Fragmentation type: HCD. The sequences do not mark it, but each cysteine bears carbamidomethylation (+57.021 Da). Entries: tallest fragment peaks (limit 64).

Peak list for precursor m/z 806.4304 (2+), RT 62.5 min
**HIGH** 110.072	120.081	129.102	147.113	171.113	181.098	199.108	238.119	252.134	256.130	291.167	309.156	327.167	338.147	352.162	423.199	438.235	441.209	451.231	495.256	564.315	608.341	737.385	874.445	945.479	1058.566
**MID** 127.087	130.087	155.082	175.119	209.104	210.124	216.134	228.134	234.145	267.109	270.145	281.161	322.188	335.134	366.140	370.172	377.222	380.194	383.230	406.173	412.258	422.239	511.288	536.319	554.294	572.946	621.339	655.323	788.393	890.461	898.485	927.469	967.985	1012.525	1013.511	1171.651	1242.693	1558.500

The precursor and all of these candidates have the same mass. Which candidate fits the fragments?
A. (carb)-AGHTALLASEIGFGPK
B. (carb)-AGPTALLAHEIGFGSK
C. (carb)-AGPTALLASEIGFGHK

B, (carb)-AGPTALLAHEIGFGSK. Counting the matched b and y ions gives 2 for A, 15 for B and 9 for C.

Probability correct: 99%
Fragment annotation: {"110.072": "imm. H", "120.081": "imm. F", "127.087": "internal GP-CO", "129.102": "y1-H2O", "130.087": "y1-NH3", "147.113": "y1", "155.082": "internal GP", "171.113": "internal IG", "181.098": "internal PT-H2O", "199.108": "internal PT", "209.104": "internal AH", "216.134": "y2-H2O", "234.145": "y2", "238.119": "internal GPT-H2O", "252.134": "internal PTA-H2O", "256.130": "internal GPT", "267.109": "internal HE", "270.145": "internal PTA", "291.167": "y3", "322.188": "internal LAH", "327.167": "internal GPTA", "338.147": "internal AHE", "352.162": "b4-H2O", "370.172": "b4", "380.194": "internal HEI", "383.230": "internal PTAL", "423.199": "b5-H2O", "438.235": "y4", "441.209": "b5", "451.231": "internal LAHE", "495.256": "y5", "554.294": "b6", "608.341": "y6", "737.385": "y7", "874.445": "y8", "927.469": "y9-H2O", "945.479": "y9", "1058.566": "y10", "1171.651": "y11", "1242.693": "y12"}